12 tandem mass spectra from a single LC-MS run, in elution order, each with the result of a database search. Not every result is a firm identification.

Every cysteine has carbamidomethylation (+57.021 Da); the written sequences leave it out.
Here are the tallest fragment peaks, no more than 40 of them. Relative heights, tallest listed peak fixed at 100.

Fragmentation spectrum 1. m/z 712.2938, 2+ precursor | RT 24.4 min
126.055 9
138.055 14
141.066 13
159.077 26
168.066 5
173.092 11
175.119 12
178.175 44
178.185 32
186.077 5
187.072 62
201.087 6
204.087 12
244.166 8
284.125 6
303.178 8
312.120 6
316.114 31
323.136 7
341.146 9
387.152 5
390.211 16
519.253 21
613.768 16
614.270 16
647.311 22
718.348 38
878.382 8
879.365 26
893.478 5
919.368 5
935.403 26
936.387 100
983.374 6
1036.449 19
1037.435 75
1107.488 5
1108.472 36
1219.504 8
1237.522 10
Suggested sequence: unassigned
Neutral mass: 1422.573 Da

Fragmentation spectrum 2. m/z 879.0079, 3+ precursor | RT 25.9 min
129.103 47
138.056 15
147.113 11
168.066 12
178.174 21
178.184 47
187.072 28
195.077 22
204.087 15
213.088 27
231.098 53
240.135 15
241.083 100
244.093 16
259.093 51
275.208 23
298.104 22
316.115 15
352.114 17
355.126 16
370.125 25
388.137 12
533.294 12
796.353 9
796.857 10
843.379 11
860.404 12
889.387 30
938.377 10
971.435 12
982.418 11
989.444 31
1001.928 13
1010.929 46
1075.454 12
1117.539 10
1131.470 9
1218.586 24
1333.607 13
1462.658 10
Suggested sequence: EEEEGGEGEEEDTKES[+79.9663]EEEEKK [very likely, 95%]
Elemental formula: C100H156N25O56P; Intensity explained: 72%; Backbone bonds with an ion: 6 of 21; Neutral mass: 2634.002 Da
Assignments: 129.103 y1-H2O, 147.113 y1, 187.072 internal-EG, 231.098 a2, 241.083 b2-H2O, 244.093 internal-EGG, 259.093 b2, 275.208 y2, 298.104 internal-EEG-H2O, 316.115 internal-EEG, 370.125 b3-H2O, 388.137 b3, 533.294 y4, 796.353 y13-H3PO4²⁺, 796.857 y13-H3PO4²⁺ iso1, 860.404 y7-H3PO4, 889.387 y15-H3PO4²⁺, 938.377 y15²⁺, 982.418 y17-H3PO4²⁺, 989.444 y8-H3PO4, 1010.929 y18-H3PO4²⁺, 1075.454 y19-H3PO4²⁺, 1117.539 y9-H3PO4, 1218.586 y10-H3PO4, 1333.607 y11-H3PO4, 1462.658 y12-H3PO4

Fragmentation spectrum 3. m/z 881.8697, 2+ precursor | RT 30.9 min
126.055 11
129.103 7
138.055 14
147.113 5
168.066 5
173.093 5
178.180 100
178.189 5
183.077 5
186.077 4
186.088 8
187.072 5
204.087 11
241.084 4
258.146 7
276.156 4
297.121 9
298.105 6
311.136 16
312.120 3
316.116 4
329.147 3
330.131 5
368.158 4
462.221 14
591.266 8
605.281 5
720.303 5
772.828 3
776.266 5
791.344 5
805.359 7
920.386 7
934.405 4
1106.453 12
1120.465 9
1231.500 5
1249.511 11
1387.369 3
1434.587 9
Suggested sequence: EAQGQE[+14.0157]GEEAEEGEEK [toss-up, 60%] / EAQGQEGE[+14.0157]EAEEGEEK [long shot, 15%] / EAQGQEGEE[+14.0157]AEEGEEK [long shot, 15%]
Neutral mass: 1761.725 Da
Assignments (top candidate): 129.103 y1-H2O, 147.113 y1, 173.093 a2, 183.077 b2-H2O, 258.146 y2-H2O, 276.156 y2, 298.105 internal-GEE-H2O, 311.136 b3-H2O, 312.120 b3-NH3, 316.116 internal-GEE, 329.147 b3, 330.131 internal-E[+14.0157]GE, 368.158 b4-H2O, 462.221 y4, 591.266 y5, 720.303 y6, 772.828 y14-H2O²⁺, 791.344 y7, 920.386 y8, 1106.453 y10, 1231.500 y11-H2O, 1249.511 y11, 1434.587 y13

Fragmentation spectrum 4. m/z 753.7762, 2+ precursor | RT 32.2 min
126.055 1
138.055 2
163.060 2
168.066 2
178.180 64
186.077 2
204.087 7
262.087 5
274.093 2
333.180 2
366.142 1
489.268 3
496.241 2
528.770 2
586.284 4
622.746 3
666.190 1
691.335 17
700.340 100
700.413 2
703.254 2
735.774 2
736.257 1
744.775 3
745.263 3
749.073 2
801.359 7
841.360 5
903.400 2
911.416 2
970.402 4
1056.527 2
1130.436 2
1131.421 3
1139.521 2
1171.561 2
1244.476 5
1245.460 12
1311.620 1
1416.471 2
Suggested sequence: TCN[+0.9840]CETEDYGEK [very likely, 90%]
Elemental formula: C58H87N15O28S2; Intensity explained: 14%; Backbone bonds with an ion: 7 of 11; Neutral mass: 1505.538 Da
Assignments: 262.087 b2, 333.180 y3, 496.241 y4, 666.190 b5, 703.254 y11²⁺, 744.775 precursor-H2O²⁺, 745.263 precursor-NH3²⁺, 841.360 y7, 970.402 y8, 1130.436 y9, 1245.460 y10

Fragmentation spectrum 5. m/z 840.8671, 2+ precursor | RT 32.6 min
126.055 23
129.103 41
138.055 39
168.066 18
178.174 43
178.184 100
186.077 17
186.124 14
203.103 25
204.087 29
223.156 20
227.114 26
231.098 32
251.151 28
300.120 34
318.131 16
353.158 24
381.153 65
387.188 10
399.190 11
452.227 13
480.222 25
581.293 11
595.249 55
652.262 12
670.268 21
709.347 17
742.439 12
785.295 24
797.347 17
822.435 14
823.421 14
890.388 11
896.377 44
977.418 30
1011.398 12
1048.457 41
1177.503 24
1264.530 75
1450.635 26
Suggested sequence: TESVSEASTRPEGESD [very likely, 90%]
Elemental formula: C65H105N19O33; Intensity explained: 30%; Backbone bonds with an ion: 7 of 15; Neutral mass: 1679.720 Da
Assignments: 203.103 a2, 231.098 b2, 300.120 b3-H2O, 318.131 b3, 387.188 internal-VSEA, 399.190 b4-H2O, 890.388 y8, 977.418 y9, 1048.457 y10, 1177.503 y11, 1264.530 y12, 1450.635 y14

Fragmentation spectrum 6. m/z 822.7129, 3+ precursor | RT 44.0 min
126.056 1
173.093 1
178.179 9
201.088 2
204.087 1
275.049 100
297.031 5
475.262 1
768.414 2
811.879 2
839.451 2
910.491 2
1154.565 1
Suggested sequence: AEEAGIGDTPNQEDQ[+0.9840]AAGHVTQAR [likely, 70%] / AEEAGIGDTPN[+0.9840]QEDQAAGHVTQAR [long shot, 15%] / AEEAGIGDTPNQ[+0.9840]EDQAAGHVTQAR [long shot, 5%]
Neutral mass: 2465.117 Da
Assignments (top candidate): 173.093 a2, 201.088 b2, 475.262 y4, 768.414 y7, 811.879 y15²⁺, 839.451 y8, 910.491 y9, 1154.565 y11

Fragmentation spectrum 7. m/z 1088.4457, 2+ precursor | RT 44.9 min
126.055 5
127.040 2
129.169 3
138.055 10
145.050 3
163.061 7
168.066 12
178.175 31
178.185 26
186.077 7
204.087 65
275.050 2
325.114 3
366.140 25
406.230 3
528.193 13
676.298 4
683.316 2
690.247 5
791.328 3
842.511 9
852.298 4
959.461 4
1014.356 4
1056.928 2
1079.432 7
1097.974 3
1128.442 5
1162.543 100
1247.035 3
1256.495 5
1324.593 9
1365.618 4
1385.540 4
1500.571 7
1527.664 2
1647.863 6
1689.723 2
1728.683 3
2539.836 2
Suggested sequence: GGTMTDLDEQDDESM[+15.9949]ETTGK [very likely, 90%]
Elemental formula: C83H134N22O42S2; Intensity explained: 10%; Backbone bonds with an ion: 6 of 19; Neutral mass: 2174.877 Da
Assignments: 406.230 y4, 676.298 b7, 791.328 b8, 1079.432 precursor-H2O²⁺, 1128.442 y10, 1256.495 y11, 1385.540 y12, 1500.571 y13, 1728.683 y15

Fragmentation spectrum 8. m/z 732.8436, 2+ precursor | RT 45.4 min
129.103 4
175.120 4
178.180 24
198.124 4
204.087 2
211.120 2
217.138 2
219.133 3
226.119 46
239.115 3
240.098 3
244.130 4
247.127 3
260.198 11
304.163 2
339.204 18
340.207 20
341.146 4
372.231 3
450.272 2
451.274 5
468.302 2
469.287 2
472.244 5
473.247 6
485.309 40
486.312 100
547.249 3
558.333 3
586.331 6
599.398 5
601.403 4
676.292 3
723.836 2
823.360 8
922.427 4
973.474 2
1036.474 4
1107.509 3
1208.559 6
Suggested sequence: QQTANVFENEER [very likely, 90%]
Elemental formula: C60H93N19O24; Intensity explained: 13%; Backbone bonds with an ion: 9 of 11; Neutral mass: 1463.673 Da
Assignments: 175.120 y1, 239.115 b2-H2O, 240.098 b2-NH3, 304.163 y2, 341.146 b3-NH3, 547.249 y4, 676.292 y5, 723.836 precursor-H2O²⁺, 823.360 y6, 922.427 y7, 1036.474 y8, 1107.509 y9, 1208.559 y10

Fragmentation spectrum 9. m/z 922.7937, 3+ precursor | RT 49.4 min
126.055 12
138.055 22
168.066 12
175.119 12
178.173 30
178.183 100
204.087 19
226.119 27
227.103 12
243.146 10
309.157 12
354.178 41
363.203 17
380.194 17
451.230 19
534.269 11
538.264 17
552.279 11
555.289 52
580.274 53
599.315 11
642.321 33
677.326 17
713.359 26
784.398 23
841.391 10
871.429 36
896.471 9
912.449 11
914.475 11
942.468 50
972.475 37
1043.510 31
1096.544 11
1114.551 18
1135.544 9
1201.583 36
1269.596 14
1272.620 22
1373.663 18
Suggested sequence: PEPQQPPPAPGPGAATASAATSAASPGPER picked at isotope +1 [very likely, 90%]
Elemental formula: C118H185N35O42; Intensity explained: 71%; Backbone bonds with an ion: 17 of 29; Neutral mass: 2765.359 Da (M+1 peak)
Assignments: 175.119 y1, 226.119 internal-PQ, 227.103 b2, 309.157 internal-PGPG, 354.178 internal-PQQ, 363.203 internal-PPPA, 380.194 internal-PGPGA, 451.230 internal-PQQP, 538.264 y5-NH3, 552.279 a5, 555.289 y5, 580.274 b5, 642.321 y6, 677.326 b6, 713.359 y7, 784.398 y8, 871.429 b8, 912.449 y21²⁺, 914.475 a9, 942.468 b9, 972.475 y10, 1043.510 y11, 1096.544 b11, 1114.551 y12, 1201.583 y13, 1272.620 y14, 1373.663 y15

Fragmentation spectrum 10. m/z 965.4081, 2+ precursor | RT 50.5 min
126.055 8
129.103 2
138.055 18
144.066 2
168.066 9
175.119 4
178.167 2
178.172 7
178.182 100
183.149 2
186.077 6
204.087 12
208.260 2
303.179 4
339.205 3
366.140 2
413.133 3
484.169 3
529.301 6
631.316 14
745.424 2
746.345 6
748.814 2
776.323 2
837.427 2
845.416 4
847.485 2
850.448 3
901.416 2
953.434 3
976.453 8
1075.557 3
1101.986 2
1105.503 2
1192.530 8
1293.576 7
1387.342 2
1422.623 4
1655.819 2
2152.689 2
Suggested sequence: MAGTM[+15.9949]ETSEMVN[+0.9840]GAAEQR [likely, 70%] / M[+15.9949]AGTMETSEMVN[+0.9840]GAAEQR [long shot, 30%]
Neutral mass: 1928.802 Da
Assignments (top candidate): 175.119 y1, 303.179 y2, 631.316 y6, 746.345 y7, 776.323 y14-H2O²⁺, 845.416 y8, 976.453 y9, 1105.503 y10, 1192.530 y11, 1293.576 y12, 1422.623 y13

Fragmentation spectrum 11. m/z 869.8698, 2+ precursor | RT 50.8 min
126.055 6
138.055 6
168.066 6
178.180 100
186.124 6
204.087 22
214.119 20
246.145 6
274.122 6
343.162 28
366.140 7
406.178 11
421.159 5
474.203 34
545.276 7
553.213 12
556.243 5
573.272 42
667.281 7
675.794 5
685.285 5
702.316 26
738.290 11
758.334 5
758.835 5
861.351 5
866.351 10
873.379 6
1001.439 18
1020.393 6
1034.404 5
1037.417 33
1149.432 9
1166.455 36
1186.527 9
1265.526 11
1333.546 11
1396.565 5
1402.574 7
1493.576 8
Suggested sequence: NVEMVEGNQGQM[+15.9949]CIN [near certain, 99%]
Elemental formula: C67H111N21O27S3; Intensity explained: 68%; Backbone bonds with an ion: 10 of 14; Neutral mass: 1737.725 Da
Assignments: 186.124 a2, 214.119 b2, 246.145 y2, 274.122 internal-CI, 343.162 b3, 406.178 y3, 421.159 internal-M[+15.9949]CI, 474.203 b4, 545.276 a5, 553.213 y4, 556.243 b5-NH3, 573.272 b5, 685.285 b6-NH3, 702.316 b6, 738.290 y6, 861.351 precursor-NH3²⁺, 866.351 y7, 873.379 b8, 1001.439 b9, 1020.393 y9-NH3, 1037.417 y9, 1149.432 y10-NH3, 1166.455 y10, 1186.527 b11, 1265.526 y11, 1333.546 b12, 1396.565 y12, 1493.576 b13

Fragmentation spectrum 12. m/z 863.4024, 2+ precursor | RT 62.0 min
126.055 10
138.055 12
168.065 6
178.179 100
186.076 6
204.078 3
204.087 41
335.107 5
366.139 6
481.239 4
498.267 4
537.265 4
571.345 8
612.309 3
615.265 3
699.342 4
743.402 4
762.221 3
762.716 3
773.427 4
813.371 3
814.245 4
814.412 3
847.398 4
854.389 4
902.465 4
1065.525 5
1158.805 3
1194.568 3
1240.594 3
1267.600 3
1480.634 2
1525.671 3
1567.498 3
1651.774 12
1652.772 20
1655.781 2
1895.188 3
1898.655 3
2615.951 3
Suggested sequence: SIDSEEYEAMPVEVK [very likely, 90%]
Elemental formula: C74H116N16O29S; Intensity explained: 9%; Backbone bonds with an ion: 6 of 14; Neutral mass: 1724.790 Da
Assignments: 571.345 y5, 773.427 y7, 854.389 precursor-H2O²⁺, 902.465 y8, 1065.525 y9, 1194.568 y10, 1525.671 y13

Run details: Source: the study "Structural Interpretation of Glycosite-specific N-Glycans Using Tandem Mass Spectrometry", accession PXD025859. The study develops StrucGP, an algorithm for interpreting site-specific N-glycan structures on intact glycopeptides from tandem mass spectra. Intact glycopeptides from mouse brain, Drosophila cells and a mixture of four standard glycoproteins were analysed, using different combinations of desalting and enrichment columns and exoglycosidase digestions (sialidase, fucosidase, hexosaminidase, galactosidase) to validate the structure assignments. Cleavage enzyme: trypsin. Note that the data were acquired on Orbitrap Fusion Lumos with HCD fragmentation.